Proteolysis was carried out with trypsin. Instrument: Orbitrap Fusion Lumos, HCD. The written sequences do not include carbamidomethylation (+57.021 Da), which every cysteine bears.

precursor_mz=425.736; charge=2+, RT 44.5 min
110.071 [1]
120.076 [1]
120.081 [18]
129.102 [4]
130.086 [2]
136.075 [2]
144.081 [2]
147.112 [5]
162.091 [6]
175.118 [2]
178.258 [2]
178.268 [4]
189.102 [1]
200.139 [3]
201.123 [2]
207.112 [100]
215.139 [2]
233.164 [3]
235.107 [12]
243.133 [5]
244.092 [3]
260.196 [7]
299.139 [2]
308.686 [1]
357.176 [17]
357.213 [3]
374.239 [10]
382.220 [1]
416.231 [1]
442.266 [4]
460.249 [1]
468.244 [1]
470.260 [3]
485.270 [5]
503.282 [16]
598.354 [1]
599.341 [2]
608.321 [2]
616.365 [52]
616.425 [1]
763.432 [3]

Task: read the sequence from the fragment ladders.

The precursor is at m/z 425.736, its charge is 2+, and its neutral mass is 849.457 Da.

y series, read from the C-terminus, beginning at water plus a proton (19.018):
y1 147.112: +128.094 = K
y2 260.196: +113.084 = L/I
y3 374.239: +114.043 = N
y4 503.282: +129.043 = E
y5 616.365: +113.083 = L/I
y6 763.432: +147.067 = F
Subtracting the last y ion from MH+: 87.03 = S

The matched sequence, SFLENLK, has a theoretical mass of 849.460 Da. These steps cannot tell L from I.

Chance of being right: 0.99
Annotated peaks:
mz,ion
120.081,immonium F
129.102,y1-H2O
130.086,y1-NH3
147.112,y1
207.112,a2
215.139,internal LE-CO
235.107,b2
243.133,internal LE
244.092,internal EN
260.196,y2
308.686,y5++
357.176,internal LEN
357.213,y3-NH3
374.239,y3
382.220,y6++
470.260,internal LENL
485.270,y4-H2O
503.282,y4
598.354,y5-H2O
599.341,y5-NH3
616.365,y5
763.432,y6